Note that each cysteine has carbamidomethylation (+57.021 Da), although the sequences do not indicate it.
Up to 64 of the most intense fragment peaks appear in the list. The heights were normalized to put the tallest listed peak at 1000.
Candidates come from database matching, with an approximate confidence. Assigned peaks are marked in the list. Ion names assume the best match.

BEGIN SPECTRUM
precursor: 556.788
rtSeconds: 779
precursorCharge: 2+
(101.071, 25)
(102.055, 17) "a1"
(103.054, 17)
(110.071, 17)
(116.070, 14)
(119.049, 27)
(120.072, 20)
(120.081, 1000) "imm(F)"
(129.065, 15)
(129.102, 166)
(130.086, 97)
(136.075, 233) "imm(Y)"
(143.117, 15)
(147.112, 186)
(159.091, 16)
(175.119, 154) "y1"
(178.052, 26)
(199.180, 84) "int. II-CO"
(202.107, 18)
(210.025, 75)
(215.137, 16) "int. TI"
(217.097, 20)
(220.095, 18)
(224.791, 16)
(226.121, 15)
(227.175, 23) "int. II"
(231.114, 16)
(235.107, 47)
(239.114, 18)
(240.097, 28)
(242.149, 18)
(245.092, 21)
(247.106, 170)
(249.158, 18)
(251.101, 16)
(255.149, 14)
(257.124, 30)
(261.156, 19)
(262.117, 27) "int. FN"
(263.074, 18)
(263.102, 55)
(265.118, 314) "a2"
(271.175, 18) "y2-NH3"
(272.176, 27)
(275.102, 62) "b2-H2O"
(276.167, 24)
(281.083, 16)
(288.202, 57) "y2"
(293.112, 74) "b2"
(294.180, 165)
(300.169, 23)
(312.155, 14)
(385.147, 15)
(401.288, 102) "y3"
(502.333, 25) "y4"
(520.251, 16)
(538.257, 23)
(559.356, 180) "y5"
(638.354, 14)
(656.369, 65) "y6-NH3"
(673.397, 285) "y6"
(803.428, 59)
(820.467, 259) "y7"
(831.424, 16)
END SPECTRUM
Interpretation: EYFNGTIIR
Estimated probability: 0.99
Not ruled out: nothing close
Monoisotopic mass: 1111.5662 Da; Share of listed intensity explained: 64%; Bonds covered: 7 of 8; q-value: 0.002; Precursor neutral mass: 1111.561 Da

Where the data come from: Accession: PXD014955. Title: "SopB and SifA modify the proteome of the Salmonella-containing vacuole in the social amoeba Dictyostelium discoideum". Species in the dataset: Dictyostelium discoideum and Salmonella enterica subsp. enterica serovar Typhimurium str. 14028S. Sample details: fraction: gel slice 1. The protease here was trypsin. Instrument: Q Exactive (fragmentation by HCD).